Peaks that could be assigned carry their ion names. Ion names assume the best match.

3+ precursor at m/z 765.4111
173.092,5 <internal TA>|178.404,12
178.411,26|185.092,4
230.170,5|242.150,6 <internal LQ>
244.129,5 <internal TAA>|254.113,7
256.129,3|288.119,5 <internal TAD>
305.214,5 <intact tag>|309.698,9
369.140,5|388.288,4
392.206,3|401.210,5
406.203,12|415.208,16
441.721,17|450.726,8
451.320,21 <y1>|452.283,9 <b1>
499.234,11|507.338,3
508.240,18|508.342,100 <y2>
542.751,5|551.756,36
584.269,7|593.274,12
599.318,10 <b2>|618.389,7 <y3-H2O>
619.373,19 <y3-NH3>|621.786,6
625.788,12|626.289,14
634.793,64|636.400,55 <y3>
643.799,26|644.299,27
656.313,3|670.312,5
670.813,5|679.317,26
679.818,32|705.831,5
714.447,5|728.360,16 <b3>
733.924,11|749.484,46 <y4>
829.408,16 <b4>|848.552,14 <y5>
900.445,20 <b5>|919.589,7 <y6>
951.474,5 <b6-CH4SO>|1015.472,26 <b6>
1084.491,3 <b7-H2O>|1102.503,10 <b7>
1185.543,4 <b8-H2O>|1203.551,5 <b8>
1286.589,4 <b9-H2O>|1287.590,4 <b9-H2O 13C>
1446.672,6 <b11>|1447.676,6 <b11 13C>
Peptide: [TMTpro]-FM[Oxidation]ETADSTTAAVLQGK[TMTpro], 0.99
Share of listed intensity explained: 48%
From protein: Microtubule-actin cross-linking factor 1, isoforms 1/2/3/4/5 (MACF1, Q9UPN3)
Taxon: Homo sapiens

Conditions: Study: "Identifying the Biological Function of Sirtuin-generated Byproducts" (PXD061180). Species sampled: Homo sapiens. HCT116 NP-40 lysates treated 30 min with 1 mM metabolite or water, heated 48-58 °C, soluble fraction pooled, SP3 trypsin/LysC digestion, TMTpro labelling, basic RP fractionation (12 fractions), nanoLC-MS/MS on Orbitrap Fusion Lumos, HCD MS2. The sample: strain: HCT116; material: cell lysate; extract: soluble fraction after 48-58 °C heat gradient; multiplexed treatments: water control, O-acetyl-ADP-ribose, ADP-ribose, nicotinamide, NAD, AMP (1 mM each). Digestion: trypsin. Instrument used: Orbitrap Fusion Lumos. Fragmentation used: HCD.